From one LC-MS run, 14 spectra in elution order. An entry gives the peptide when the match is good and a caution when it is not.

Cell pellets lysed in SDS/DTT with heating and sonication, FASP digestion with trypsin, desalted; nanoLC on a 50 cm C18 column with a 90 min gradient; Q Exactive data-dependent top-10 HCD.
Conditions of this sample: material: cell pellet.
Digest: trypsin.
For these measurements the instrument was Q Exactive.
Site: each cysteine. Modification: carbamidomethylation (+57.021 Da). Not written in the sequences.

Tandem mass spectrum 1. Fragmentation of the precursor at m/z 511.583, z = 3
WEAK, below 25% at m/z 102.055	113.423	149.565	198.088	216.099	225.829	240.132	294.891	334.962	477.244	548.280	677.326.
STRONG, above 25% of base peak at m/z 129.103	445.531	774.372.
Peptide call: QSAESQKPEASNTR (probable, 90%)
From protein: GerMN domain-containing protein (HMPREF9195_02111, A0AA87NNR4)
Position in protein: 103-116
Observed mass: 1531.727 Da
Order not fixed by the main ion series: Q1-S2, A3-K7, S11-R14
Fragment assignments: imm. E at 102.06 | b2-H2O at 198.09 | b2 at 216.10 | y4 at 477.24 | y5 at 548.28 | y6 at 677.33 | y7 at 774.37

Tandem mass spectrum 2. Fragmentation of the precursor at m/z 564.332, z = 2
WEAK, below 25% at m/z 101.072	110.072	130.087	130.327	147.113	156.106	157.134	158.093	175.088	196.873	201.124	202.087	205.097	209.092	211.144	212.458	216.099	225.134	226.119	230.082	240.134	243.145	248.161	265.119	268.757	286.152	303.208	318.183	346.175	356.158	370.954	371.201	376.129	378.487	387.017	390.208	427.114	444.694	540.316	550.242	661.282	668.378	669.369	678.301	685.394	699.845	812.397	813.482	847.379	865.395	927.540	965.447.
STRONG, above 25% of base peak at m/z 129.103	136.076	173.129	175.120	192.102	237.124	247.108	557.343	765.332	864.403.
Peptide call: SINKQPLTAR (confident, 99%)
From protein: Efflux transporter, RND family, MFP subunit (HMPREF9195_01036, A0AA87NSP7)
Position in protein: 2-11
Observed mass: 1126.649 Da
Order not fixed by the main ion series: S1-I2, N3-K4, L7-A9
Fragment assignments: imm. Q at 101.07 | y1-NH3 at 158.09 | a2 at 173.13 | y1 at 175.12 | b2 at 201.12 | y5-NH3 at 540.32 | y5 at 557.34 | b6 at 668.38 | y6 at 685.39 | y8 at 927.54

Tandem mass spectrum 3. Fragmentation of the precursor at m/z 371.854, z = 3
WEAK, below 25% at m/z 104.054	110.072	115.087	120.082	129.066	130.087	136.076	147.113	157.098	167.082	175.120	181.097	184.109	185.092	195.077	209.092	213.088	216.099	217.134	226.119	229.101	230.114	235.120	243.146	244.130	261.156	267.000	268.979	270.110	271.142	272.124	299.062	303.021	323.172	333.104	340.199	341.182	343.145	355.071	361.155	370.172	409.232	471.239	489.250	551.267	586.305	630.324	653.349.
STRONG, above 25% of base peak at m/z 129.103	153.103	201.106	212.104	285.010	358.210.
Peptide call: TNASSPFPHR (possible, 55%)
Observed mass: 1112.540 Da
Fragment assignments: imm. H at 110.07 | imm. F at 120.08 | y1 at 175.12 | b2 at 216.10 | b3-NH3 at 270.11 | y3 at 409.23 | y5 at 653.35

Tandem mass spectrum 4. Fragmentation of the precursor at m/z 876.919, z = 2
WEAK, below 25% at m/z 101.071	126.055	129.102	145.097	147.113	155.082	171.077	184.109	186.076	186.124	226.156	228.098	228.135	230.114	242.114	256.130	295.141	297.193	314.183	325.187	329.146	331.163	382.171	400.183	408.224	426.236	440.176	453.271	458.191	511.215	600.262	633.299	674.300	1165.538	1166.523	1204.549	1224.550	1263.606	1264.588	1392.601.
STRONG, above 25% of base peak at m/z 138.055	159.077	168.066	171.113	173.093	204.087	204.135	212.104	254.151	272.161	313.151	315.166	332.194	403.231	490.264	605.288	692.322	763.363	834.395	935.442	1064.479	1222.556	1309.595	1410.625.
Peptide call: IGTATSGTETAASDSAQGK (confident, 99%)
From protein: FeS assembly protein SufD (HMPREF9195_01179, A0AA87TEX4)
Position in protein: 417-435
Observed mass: 1751.823 Da
Order not fixed by the main ion series: I1-G2
Fragment assignments: imm. Q at 101.07 | y1-H2O at 129.10 | internal-TA-CO at 145.10 | y1 at 147.11 | internal-TA-H2O at 155.08 | internal-GT at 159.08 | b2 at 171.11 | internal-TA at 173.09 | y2-H2O at 186.12 | y2 at 204.14 | internal-GTA-H2O at 212.10 | internal-GTA at 230.11 | b3-H2O at 254.15 | b3 at 272.16 | y3-H2O at 314.18 | y3-NH3 at 315.17 | b4-H2O at 325.19 | internal-GTAT at 331.16 | y3 at 332.19 | y4 at 403.23 | b5-H2O at 426.24 | y5 at 490.26 | y6 at 605.29 | y7 at 692.32 | y8 at 763.36 | y9 at 834.40 | y10 at 935.44 | y11 at 1064.48 | y12 at 1165.54 | y13-H2O at 1204.55 | y13 at 1222.56 | y14 at 1309.60 | y15 at 1410.63

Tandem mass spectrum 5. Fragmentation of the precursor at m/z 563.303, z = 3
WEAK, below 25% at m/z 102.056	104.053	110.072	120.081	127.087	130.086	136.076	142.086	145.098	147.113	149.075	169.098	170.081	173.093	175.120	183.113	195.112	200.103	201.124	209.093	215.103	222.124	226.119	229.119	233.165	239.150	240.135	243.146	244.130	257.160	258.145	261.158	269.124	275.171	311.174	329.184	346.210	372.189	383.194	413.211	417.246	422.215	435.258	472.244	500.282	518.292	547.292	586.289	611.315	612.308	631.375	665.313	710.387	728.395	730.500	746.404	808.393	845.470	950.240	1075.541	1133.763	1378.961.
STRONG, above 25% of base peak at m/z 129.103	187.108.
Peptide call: DVEKNKEVDITAAQK (confident, 99%)
From protein: Peptidyl-prolyl cis-trans isomerase (HMPREF9195_00806, A0AA87TFA8)
Position in protein: 88-102
Observed mass: 1686.887 Da
Order not fixed by the main ion series: D1-V2, E3-K4, K6-E7
Fragment assignments: imm. E at 102.06 | y1-H2O at 129.10 | y1-NH3 at 130.09 | internal-TA-CO at 145.10 | y1 at 147.11 | internal-TA at 173.09 | a2 at 187.11 | internal-AQ at 200.10 | internal-VE-CO at 201.12 | b2 at 215.10 | internal-TAA-H2O at 226.12 | internal-VE at 229.12 | internal-KN at 243.15 | internal-TAA at 244.13 | y2-H2O at 257.16 | y2-NH3 at 258.15 | y2 at 275.17 | y3-NH3 at 329.18 | y3 at 346.21 | internal-EKN at 372.19 | b7-H2O 2+ at 413.21 | y4 at 417.25 | b7 2+ at 422.22 | b4 at 472.24 | y5-H2O at 500.28 | y5 at 518.29 | b5 at 586.29 | y6 at 631.38 | y7-H2O at 728.40 | y7 at 746.40 | y8 at 845.47

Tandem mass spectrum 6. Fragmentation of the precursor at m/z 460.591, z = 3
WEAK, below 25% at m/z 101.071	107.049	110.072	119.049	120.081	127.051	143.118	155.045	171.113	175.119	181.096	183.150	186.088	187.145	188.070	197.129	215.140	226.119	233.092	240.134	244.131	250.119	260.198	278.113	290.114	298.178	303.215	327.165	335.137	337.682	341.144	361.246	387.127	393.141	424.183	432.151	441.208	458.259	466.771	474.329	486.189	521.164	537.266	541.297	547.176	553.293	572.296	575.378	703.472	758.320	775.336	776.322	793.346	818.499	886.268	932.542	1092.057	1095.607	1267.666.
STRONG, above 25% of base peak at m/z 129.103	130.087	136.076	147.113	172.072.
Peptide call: IGNYNDKTITIK (confident, 99%)
From protein: Outer membrane protein beta-barrel domain-containing protein (HMPREF9195_01351, A0AA87NQJ1)
Position in protein: 89-100
Observed mass: 1378.751 Da
Order not fixed by the main ion series: I1-G2
Fragment assignments: y1-H2O at 129.10 | y1-NH3 at 130.09 | imm. Y at 136.08 | a2 at 143.12 | y1 at 147.11 | b2 at 171.11 | internal-GN at 172.07 | internal-TI-CO at 187.15 | internal-TI-H2O at 197.13 | internal-TI at 215.14 | internal-DK at 244.13 | internal-NY-CO at 250.12 | y2 at 260.20 | internal-NY at 278.11 | internal-GNY at 335.14 | y3 at 361.25 | internal-YND at 393.14 | y8-NH3 2+ at 458.26 | y8 2+ at 466.77 | y4 at 474.33 | y5 at 575.38 | y6 at 703.47 | y7 at 818.50 | y8 at 932.54 | y9 at 1095.61

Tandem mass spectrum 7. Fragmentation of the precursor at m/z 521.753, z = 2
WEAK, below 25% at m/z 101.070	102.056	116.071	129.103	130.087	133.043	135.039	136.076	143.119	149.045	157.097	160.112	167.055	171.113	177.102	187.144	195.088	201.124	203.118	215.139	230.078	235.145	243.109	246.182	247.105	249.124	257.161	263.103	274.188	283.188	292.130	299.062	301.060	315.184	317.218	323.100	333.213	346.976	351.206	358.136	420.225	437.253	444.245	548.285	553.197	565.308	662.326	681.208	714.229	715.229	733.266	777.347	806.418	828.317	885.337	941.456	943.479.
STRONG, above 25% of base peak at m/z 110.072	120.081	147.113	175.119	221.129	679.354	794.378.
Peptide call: TFDNQYVR (confident, 99%)
From protein: Small-conductance mechanosensitive channel (HMPREF9195_01208, A0AA87NUJ8)
Position in protein: 155-162
Observed mass: 1041.491 Da
Order not fixed by the main ion series: none
Fragment assignments: imm. Q at 101.07 | imm. F at 120.08 | imm. Y at 136.08 | y1 at 175.12 | a2 at 221.13 | internal-DN at 230.08 | internal-NQ at 243.11 | b2 at 249.12 | y2-NH3 at 257.16 | internal-FD at 263.10 | y2 at 274.19 | internal-QY at 292.13 | internal-DNQ at 358.14 | y3-NH3 at 420.23 | y3 at 437.25 | y4-NH3 at 548.29 | y4 at 565.31 | y5-NH3 at 662.33 | y5 at 679.35 | y6-NH3 at 777.35 | y6 at 794.38 | y7 at 941.46

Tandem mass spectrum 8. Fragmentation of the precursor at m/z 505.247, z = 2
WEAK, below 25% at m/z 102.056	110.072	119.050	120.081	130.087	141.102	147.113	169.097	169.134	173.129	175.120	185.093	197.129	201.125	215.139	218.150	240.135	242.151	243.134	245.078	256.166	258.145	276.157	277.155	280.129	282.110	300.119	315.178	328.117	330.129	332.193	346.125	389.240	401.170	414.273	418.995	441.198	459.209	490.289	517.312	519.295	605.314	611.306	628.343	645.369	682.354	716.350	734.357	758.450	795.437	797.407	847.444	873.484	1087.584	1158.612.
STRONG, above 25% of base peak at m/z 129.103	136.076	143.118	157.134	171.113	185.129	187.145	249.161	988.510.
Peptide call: DPSVSFTEK (probable, 90%)
From protein: Methyl-accepting chemotaxis protein (HMPREF9195_00082, A0AA87NUZ2)
Position in protein: 81-89
Observed mass: 1008.479 Da
Order not fixed by the main ion series: D1-P2, S5-T7
Fragment assignments: imm. E at 102.06 | imm. F at 120.08 | y1-H2O at 129.10 | y1-NH3 at 130.09 | y1 at 147.11 | a2 at 185.09 | y2-H2O at 258.15 | y2 at 276.16 | b3-H2O at 282.11 | b3 at 300.12 | y5 at 611.31 | y7 at 797.41
Probably co-isolated: YLEDTLEK/2 at m/z 505.76, with b2 at 277.16 | y3 at 389.24 | y4 at 490.29 | y5 at 605.31 | y6 at 734.36 | y7 at 847.44

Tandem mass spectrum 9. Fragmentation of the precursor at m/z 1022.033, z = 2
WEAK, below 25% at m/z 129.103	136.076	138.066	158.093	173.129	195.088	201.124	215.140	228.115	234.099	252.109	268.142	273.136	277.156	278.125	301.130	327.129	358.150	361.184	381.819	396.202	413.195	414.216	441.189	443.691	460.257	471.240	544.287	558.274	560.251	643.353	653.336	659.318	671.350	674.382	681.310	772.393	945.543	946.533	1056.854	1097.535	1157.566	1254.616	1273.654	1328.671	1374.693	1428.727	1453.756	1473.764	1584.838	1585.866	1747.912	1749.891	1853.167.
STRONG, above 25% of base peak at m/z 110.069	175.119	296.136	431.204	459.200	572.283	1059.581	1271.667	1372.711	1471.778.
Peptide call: TGHYIVTPDNGTLTLVADR (confident, 99%)
From protein: DNA-directed RNA polymerase subunit delta (HMPREF9195_01507, A0AA87NLR2)
Position in protein: 116-134
Observed mass: 2042.051 Da
Order not fixed by the main ion series: T1-H3, P8-D9, G11-L13, T14-L15, A17-D18
Fragment assignments: imm. Y at 136.08 | y1-NH3 at 158.09 | internal-VT-CO at 173.13 | y1 at 175.12 | internal-GH at 195.09 | internal-VT at 201.12 | internal-TL at 215.14 | a3 at 268.14 | internal-HY-CO at 273.14 | internal-YI at 277.16 | b3-H2O at 278.13 | b3 at 296.14 | internal-HY at 301.13 | internal-PDN at 327.13 | internal-GHY at 358.15 | y3 at 361.18 | internal-HYI at 414.22 | a4 at 431.20 | b4-H2O at 441.19 | b4 at 459.20 | y4 at 460.26 | a5 at 544.29 | b5 at 572.28 | a6 at 643.35 | b6-H2O at 653.34 | b6 at 671.35 | y6 at 674.38 | b7 at 772.39 | y9 at 945.54 | y10 at 1059.58 | y12 at 1271.67 | y13 at 1372.71 | y14-H2O at 1453.76 | y14 at 1471.78 | y16 at 1747.91

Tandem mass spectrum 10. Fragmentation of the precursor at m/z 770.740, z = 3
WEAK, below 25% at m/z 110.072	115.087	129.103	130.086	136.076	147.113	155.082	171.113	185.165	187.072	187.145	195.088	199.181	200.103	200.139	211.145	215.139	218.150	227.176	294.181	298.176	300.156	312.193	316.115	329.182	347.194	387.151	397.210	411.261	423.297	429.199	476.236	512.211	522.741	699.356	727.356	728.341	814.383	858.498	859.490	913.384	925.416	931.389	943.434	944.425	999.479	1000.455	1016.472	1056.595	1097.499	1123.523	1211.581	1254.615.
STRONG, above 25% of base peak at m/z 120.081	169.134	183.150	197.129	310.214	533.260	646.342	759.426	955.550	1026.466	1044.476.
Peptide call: LGFNTGHSETPITPVIIGEEAK (confident, 99%)
From protein: 8-amino-7-ketopelargonate synthase (HMPREF9195_00876, A0AA87NRD8)
Position in protein: 314-335
Observed mass: 2309.198 Da
Order not fixed by the main ion series: L1-G2, F3-H7, P11-I12
Fragment assignments: imm. H at 110.07 | imm. F at 120.08 | y1-H2O at 129.10 | y1-NH3 at 130.09 | y1 at 147.11 | internal-PV-CO at 169.13 | b2 at 171.11 | internal-PI-CO at 183.15 | internal-GE at 187.07 | internal-IT-CO at 187.15 | internal-GH at 195.09 | internal-PV at 197.13 | internal-II-CO at 199.18 | y2-H2O at 200.14 | internal-PI at 211.15 | internal-IT at 215.14 | y2 at 218.15 | internal-II at 227.18 | internal-TPI-H2O at 294.18 | internal-TPV at 298.18 | internal-IGE at 300.16 | internal-PVI at 310.21 | internal-TPI at 312.19 | internal-GEE at 316.12 | y3-H2O at 329.18 | y3 at 347.19 | internal-GEEA at 387.15 | internal-ITPV at 411.26 | internal-PVII at 423.30 | internal-IGEE at 429.20 | y4 at 476.24 | b10 2+ at 522.74 | y5 at 533.26 | y6 at 646.34 | a7 at 699.36 | b7 at 727.36 | y7 at 759.43 | b8 at 814.38 | y8 at 858.50 | b9-H2O at 925.42 | b9 at 943.43 | y9 at 955.55 | b10-H2O at 1026.47 | b10 at 1044.48 | y10 at 1056.60 | b11-H2O at 1123.52 | b12 at 1254.62

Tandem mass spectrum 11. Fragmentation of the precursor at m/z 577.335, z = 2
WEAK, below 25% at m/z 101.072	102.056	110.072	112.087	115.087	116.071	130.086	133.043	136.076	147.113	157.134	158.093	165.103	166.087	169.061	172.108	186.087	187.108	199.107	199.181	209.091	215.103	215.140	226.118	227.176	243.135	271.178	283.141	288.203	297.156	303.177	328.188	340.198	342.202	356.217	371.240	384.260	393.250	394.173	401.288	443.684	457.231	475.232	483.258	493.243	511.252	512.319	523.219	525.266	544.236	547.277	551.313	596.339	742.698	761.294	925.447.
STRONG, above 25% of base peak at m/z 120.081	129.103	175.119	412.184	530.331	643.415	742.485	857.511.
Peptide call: [Gln->pyro-Glu]-QGKDVLELIR (confident, 99%)
From protein: Cyclic nucleotide-binding domain-containing protein (HMPREF9195_00353, A0AA87NTG0)
Position in protein: 209-218
Observed mass: 1152.655 Da
Order not fixed by the main ion series: Q1-G2
Fragment assignments: imm. Q at 101.07 | imm. E at 102.06 | imm. R-NH3 at 112.09 | y1-NH3 at 158.09 | b2 at 169.06 | y1 at 175.12 | internal-DV-CO at 187.11 | internal-LI-CO at 199.18 | internal-DV at 215.10 | internal-LE-CO at 215.14 | internal-LI at 227.18 | internal-LE at 243.14 | y2-NH3 at 271.18 | y2 at 288.20 | b3 at 297.16 | internal-DVL at 328.19 | internal-VLE at 342.20 | internal-LEL at 356.22 | y3-NH3 at 384.26 | b4-H2O at 394.17 | y3 at 401.29 | b4 at 412.18 | internal-DVLE at 457.23 | a5 at 483.26 | b5-H2O at 493.24 | b5 at 511.25 | y4-H2O at 512.32 | y4 at 530.33 | y5 at 643.42 | y6 at 742.49 | y7 at 857.51

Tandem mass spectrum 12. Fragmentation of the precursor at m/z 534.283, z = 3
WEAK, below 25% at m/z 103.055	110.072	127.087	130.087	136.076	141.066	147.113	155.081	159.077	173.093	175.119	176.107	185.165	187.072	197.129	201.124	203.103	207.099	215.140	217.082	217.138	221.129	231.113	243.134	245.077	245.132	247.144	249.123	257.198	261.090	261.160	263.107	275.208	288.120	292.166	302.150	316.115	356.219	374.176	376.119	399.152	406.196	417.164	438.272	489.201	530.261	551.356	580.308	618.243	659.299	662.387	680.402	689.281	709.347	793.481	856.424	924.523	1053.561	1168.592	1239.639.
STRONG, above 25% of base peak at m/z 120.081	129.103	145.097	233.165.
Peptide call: LFTADEMIEIYKK (confident, 99%)
From protein: Enolase (eno, A0AA87NK67)
Position in protein: 266-278
Observed mass: 1599.827 Da
Order not fixed by the main ion series: L1-F2
Fragment assignments: imm. F at 120.08 | y1-H2O at 129.10 | y1-NH3 at 130.09 | imm. Y at 136.08 | internal-TA-CO at 145.10 | y1 at 147.11 | internal-TA-H2O at 155.08 | internal-AD-CO at 159.08 | internal-TA at 173.09 | internal-AD at 187.07 | internal-IE-CO at 215.14 | internal-DE-CO at 217.08 | internal-MI-CO at 217.14 | internal-FT-CO at 221.13 | internal-FT-H2O at 231.11 | a2 at 233.17 | internal-IE at 243.13 | internal-DE at 245.08 | internal-MI at 245.13 | internal-FT at 249.12 | y2-H2O at 257.20 | internal-EM at 261.09 | b2 at 261.16 | y2 at 275.21 | internal-TAD at 288.12 | internal-YK at 292.17 | internal-ADE at 316.12 | internal-IEI at 356.22 | internal-EMI at 374.18 | internal-DEM at 376.12 | internal-EIY at 406.20 | internal-TADE at 417.16 | y3 at 438.27 | internal-DEMI at 489.20 | b5-H2O at 530.26 | y4 at 551.36 | b6-H2O at 659.30 | y5-H2O at 662.39 | y5 at 680.40 | y6 at 793.48 | y7 at 924.52 | y8 at 1053.56 | y9 at 1168.59 | y10 at 1239.64

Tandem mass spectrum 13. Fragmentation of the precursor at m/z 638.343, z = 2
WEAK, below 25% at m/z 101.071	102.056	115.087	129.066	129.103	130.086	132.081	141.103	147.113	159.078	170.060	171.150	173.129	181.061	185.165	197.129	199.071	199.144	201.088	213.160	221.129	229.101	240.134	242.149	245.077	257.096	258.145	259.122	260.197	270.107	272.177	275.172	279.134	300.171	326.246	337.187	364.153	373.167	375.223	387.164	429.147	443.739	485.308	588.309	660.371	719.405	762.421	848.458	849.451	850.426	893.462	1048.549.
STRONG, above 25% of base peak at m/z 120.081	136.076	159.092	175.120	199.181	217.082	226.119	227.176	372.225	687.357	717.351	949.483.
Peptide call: GALWEAYLPQK (confident, 99%)
From protein: Mannosylglycerate hydrolase MGH1-like glycoside hydrolase domain-containing protein (HMPREF9195_00575, A0AA87NNN8)
Position in protein: 350-360
Observed mass: 1274.671 Da
Order not fixed by the main ion series: G1-A2, A6-Y7
Fragment assignments: a2 at 101.07 | imm. E at 102.06 | b2 at 129.07 | y1-H2O at 129.10 | y1-NH3 at 130.09 | imm. Y at 136.08 | y1 at 147.11 | imm. W at 159.09 | b3 at 242.15 | y2-NH3 at 258.15 | y2 at 275.17 | internal-EAY at 364.15 | y3 at 372.23 | internal-WEA at 387.16 | y4 at 485.31 | y6 at 719.41 | y7 at 848.46

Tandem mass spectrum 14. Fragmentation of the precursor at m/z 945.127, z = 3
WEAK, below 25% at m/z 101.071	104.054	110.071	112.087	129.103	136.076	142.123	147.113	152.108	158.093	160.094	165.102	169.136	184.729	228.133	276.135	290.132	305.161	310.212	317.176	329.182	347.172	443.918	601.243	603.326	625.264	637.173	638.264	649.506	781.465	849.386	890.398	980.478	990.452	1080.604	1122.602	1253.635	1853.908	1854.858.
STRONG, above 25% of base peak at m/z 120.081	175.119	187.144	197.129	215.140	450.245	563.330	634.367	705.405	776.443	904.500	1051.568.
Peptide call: ITINDGQTHPVDSSDMAFQAAAIGAFR (probable, 90%)
From protein: Elongation factor G (fusA, A0AA87NRK8)
Position in protein: 560-586
Observed mass: 2832.359 Da
Order not fixed by the main ion series: I1-T2, I3-H9, P10-D15, G24-F26
Fragment assignments: imm. Q at 101.07 | imm. M at 104.05 | imm. H at 110.07 | imm. R-NH3 at 112.09 | imm. F at 120.08 | y1-NH3 at 158.09 | y1 at 175.12 | a2 at 187.14 | b2-H2O at 197.13 | b2 at 215.14 | internal-IN at 228.13 | internal-FQ at 276.14 | y2-NH3 at 305.16 | b3-H2O at 310.21 | internal-TIN at 329.18 | internal-AFQ at 347.17 | y4 at 450.25 | y5 at 563.33 | internal-PVDSSD at 601.24 | y6 at 634.37 | y7 at 705.41 | y8 at 776.44 | y9 at 904.50 | b9 at 980.48 | y10 at 1051.57 | y11 at 1122.60 | y12 at 1253.64